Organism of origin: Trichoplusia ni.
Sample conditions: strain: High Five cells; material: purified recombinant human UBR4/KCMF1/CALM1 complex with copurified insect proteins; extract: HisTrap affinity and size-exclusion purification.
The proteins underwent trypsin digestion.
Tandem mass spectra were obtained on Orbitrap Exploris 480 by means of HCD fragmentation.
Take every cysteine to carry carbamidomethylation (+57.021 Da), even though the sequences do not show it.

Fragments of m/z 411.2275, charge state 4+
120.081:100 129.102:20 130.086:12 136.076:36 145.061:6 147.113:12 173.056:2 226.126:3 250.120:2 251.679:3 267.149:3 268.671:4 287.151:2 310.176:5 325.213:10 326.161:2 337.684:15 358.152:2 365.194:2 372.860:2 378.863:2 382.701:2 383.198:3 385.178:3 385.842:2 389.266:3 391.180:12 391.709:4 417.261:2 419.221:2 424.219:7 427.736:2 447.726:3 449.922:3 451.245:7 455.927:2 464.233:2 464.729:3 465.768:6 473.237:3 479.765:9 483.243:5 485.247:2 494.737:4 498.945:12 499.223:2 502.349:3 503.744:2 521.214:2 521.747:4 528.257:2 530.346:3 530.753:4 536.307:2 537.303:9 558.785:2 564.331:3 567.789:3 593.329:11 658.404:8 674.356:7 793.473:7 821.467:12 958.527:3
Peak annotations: y1 (147.113); y2 (310.176); y3 (424.219); y4 (537.303); y5 (674.356); y5 2+ (337.684); y6 2+ (419.221); y7 2+ (447.726); y8 2+ (483.243); y11 3+ (449.922); y12 3+ (498.945); b3 (451.245); b3 2+ (226.126); b4 (564.331); y1-H2O (129.102); y1-NH3 (130.086); a2 (267.149); int(GYH) (358.152); int(HIN) (365.194); int(FRL) (417.261); int(YHIN) (528.257); int(FRLL) (530.346); Imm-F (120.081); Imm-Y (136.076)
First choice: FFRLLAGYHINYK
Assignment confidence: confident
Calculated monoisotopic mass: 1640.8827 Da
Error: -1.1 ppm
Share of listed intensity explained: 63%
Bond coverage: 12 of 12
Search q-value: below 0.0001
Species: Trichoplusia ni
Observed mass: 1640.881 Da
Residues whose order the peaks leave open: none